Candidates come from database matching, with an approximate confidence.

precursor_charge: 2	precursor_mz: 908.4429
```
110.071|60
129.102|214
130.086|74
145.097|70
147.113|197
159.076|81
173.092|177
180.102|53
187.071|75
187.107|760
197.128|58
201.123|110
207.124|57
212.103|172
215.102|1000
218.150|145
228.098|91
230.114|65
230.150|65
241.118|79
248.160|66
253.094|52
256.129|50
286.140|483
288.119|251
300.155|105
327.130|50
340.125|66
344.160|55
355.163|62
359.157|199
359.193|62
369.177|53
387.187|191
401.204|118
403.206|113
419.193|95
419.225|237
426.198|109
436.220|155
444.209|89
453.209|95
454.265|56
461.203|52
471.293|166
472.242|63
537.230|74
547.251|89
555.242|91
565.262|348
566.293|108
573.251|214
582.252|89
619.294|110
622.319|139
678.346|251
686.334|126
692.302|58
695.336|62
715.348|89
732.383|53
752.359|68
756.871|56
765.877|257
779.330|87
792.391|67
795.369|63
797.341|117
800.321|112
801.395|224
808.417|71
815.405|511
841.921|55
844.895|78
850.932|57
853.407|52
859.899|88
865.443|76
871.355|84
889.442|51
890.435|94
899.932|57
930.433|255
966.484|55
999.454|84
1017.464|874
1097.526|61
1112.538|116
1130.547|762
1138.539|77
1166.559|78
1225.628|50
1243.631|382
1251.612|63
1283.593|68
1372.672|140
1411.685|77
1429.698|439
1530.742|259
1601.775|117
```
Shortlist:
* DVATGELLSDHIEW(diox)AK [0.90]
Formula: C79H122N20O29
Calculated monoisotopic mass: 1814.8687 Da
Explained intensity: 79%
Bond coverage: 15 of 15
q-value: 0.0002
Precursor neutral mass: 1814.871 Da
Residues whose order the peaks leave open: none
Labelled peaks: 110.07 = imm(H); 129.10 = y(1)-H2O; 130.09 = y(1)-NH3; 145.10 = int AT-CO; 147.11 = y(1); 159.08 = int TG; 173.09 = int AT; 187.07 = int GE; 187.11 = a(2); 201.12 = y(2)-NH3; 212.10 = int ATG-H2O; 215.10 = b(2); 218.15 = y(2); 230.11 = int ATG; 253.09 = int DH; 286.14 = b(3); 288.12 = int TGE; 300.16 = int GEL; 340.13 = int SDH; 359.16 = int ATGE; 359.19 = a(4); 369.18 = b(4)-H2O; 387.19 = b(4); 401.20 = int TGEL; 419.19 = y(3)-NH3; 426.20 = b(5)-H2O; 436.22 = y(3); 444.21 = b(5); 453.21 = int LSDH; 461.20 = int IEW(diox); 547.25 = y(4)-H2O; 555.24 = b(6)-H2O; 565.26 = y(4); 573.25 = b(6); 622.32 = y(10)^2+; 678.35 = y(5); 686.33 = b(7); 715.35 = y(12)^2+; 756.87 = y(13)-H2O^2+; 765.88 = y(13)^2+; 792.39 = y(14)-H2O^2+; 801.40 = y(14)^2+; 815.41 = y(6); 841.92 = y(15)-H2O^2+; 850.93 = y(15)^2+; 899.93 = precursor-NH3^2+; 930.43 = y(7); 999.45 = y(8)-H2O; 1017.46 = y(8); 1112.54 = y(9)-H2O; 1130.55 = y(9); 1138.54 = b(11); 1225.63 = y(10)-H2O; 1243.63 = y(10); 1251.61 = b(12); 1372.67 = y(11); 1411.69 = y(12)-H2O; 1429.70 = y(12); 1530.74 = y(13); 1601.78 = y(14)

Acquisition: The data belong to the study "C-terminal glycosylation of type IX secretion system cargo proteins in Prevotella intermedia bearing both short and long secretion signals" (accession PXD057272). The origin of the sample is Prevotella intermedia ATCC 25611 = DSM 20706. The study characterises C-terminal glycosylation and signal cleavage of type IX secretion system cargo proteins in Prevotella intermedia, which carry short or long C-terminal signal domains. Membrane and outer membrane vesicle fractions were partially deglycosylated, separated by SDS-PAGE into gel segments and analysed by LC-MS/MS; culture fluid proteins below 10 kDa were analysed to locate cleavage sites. The sample: strain: ATCC 25611; medium: brain-heart infusion and tryptic soy broth with hemin, vitamin K and cysteine; time: 24 h growth. The protease here was trypsin. Mass spectrometer used: Orbitrap Fusion Lumos.